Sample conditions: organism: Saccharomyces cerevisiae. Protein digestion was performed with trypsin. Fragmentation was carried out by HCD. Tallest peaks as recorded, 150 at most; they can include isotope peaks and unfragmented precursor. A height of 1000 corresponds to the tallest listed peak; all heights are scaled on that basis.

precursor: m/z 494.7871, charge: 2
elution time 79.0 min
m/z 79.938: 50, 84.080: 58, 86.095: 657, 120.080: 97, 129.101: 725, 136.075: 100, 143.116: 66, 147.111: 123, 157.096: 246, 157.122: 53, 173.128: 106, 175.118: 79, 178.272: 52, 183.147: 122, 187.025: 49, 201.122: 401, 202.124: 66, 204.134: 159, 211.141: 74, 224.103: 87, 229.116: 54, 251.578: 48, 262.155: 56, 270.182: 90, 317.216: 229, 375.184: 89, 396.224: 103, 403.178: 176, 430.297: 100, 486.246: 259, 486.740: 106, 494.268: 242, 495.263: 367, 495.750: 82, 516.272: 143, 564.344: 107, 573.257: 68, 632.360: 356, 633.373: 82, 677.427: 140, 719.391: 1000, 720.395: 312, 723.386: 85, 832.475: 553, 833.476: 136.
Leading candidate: GVISSDILGK, very strong
Elemental formula: C43H77N11O15
Calculated mass: 987.5601 Da
Explained intensity: 66%
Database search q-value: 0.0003
Observed mass: 987.560 Da
Fragment ions: 84.080 is imm K-NH3; 86.095 is imm L/I; 129.101 is a2; 147.111 is y1; 157.096 is b2; 173.128 is internal IS-CO; 201.122 is internal IS; 202.124 is internal IS iso1; 204.134 is y2; 229.116 is internal DI; 270.182 is b3; 317.216 is y3; 403.178 is internal ISSD; 430.297 is y4; 632.360 is y6; 719.391 is y7; 720.395 is y7 iso1; 832.475 is y8; 833.476 is y8 iso1